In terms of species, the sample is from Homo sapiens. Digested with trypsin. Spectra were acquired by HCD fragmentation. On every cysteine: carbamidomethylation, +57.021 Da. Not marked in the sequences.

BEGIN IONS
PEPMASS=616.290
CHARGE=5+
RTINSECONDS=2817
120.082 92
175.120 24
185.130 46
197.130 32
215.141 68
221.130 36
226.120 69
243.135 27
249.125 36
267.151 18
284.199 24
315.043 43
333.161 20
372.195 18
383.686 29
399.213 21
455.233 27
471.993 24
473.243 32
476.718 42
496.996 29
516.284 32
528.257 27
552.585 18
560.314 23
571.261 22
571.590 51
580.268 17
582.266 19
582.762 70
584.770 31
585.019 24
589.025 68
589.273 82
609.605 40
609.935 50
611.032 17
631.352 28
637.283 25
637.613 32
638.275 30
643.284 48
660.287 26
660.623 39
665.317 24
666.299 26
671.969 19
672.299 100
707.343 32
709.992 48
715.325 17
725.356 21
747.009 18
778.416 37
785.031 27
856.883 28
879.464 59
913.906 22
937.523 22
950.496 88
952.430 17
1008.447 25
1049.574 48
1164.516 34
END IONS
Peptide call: EIFTFSPQISTNGPEHQPN(deam)GETHESHR
Assignment confidence: very high, 99%
Chemical formula: C132H193N39O47
Cleavages seen: 16 of 26
Source protein: Calcium-activated chloride channel regulator 2 (CLCA2, Q9UQC9)
Protein positions: 835-861
Species: Homo sapiens
Observed mass: 3076.414 Da
Order not shown by the fragments: E1-I2, F3-S6, P7-Q8, P14-E15, H16-Q17, P18-N19, G20-E21, S25-H26
Peak assignments:
120.08	imm F
175.12	y1
215.14	a2
221.13	internal-FT-CO
226.12	internal-PQ
243.14	b2
249.13	internal-FT
333.16	y5^2
372.20	b3-H2O
383.69	y6^2
399.21	y3
473.24	b4-H2O
476.72	y8^2
528.26	y4
552.59	y14^3
571.59	y15^3
582.76	y10^2
609.61	y16^3
609.94	y16^3 isotope
638.28	y11-NH3^2
643.28	y17^3
665.32	y5
672.30	y18^3
707.34	b6-H2O
709.99	y19^3
715.33	y12^2
725.36	b6
785.03	y21^3
856.88	y15^2
913.91	y16^2
952.43	y8
1164.52	y10